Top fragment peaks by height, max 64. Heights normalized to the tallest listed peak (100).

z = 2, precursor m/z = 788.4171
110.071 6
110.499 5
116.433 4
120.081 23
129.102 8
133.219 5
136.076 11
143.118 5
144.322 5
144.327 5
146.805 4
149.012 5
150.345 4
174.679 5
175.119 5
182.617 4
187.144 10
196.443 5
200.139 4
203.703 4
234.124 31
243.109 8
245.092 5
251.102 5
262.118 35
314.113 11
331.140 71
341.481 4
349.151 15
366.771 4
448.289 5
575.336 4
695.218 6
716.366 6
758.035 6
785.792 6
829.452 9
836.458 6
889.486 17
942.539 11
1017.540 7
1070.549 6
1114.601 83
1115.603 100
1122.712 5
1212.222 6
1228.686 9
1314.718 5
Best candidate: NFSIPQSLTNLWR [firm]
Chemical formula: C72H110N20O20
Source protein: Chloride intracellular channel protein (CLIC1, A0A671WYM6)
Position in protein: 197-209
Neutral mass: 1574.820 Da
Stretches of unproven order: N1-F2, S7-W12
Assigned peaks: y1 +R 175.12, y7 889.49, y8 +Q 1017.54, y9 +P 1114.60, y11 +SI 1314.72, b2 +NF 262.12, b3 +S 349.15, b2-NH3 245.09, b3-H2O 331.14, a2 234.12, immonium F 120.08, y9 M+1 1115.60

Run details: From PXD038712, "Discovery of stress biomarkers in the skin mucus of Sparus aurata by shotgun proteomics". The sample was sourced from Sparus aurata. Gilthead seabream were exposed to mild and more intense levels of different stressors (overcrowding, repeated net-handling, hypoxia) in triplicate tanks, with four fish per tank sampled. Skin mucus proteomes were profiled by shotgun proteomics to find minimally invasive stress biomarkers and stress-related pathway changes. Protease: trypsin. Instrument = Q Exactive.